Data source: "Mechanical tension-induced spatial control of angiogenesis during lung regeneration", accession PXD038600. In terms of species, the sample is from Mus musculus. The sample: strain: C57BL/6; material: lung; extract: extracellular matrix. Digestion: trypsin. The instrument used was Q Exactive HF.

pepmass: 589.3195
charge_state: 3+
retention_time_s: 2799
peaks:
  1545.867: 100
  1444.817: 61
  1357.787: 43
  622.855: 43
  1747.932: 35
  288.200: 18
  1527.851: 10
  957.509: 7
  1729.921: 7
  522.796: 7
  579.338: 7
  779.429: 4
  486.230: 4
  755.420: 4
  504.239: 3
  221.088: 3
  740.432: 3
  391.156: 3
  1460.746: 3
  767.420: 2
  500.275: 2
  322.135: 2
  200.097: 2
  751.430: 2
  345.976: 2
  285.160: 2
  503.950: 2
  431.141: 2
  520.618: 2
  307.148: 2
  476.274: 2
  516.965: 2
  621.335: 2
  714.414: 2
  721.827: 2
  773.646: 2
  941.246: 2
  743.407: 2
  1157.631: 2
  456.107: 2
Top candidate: GYTSLSLFLQRPDLR, probability 0.99
Molecular formula: C80H128N22O23
Calculated monoisotopic mass: 1764.9523 Da
Error: -8.8 ppm
Matched intensity: 76%
Cleavages seen: 8 of 14
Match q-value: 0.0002
Protein match: Laminin subunit alpha-3 (Lama3, Q61789)
Fragment annotation:
- b2, 221.088
- y2, 288.200
- b3, 322.135
- b4-H2O, 391.156
- y4, 500.275
- b5-H2O, 504.239
- y8++, 522.796
- y9++, 579.338
- y10++, 622.855
- y6-NH3, 767.420
- y11, 1357.787
- y12, 1444.817
- b13-H2O, 1460.746
- y13-H2O, 1527.851
- y13, 1545.867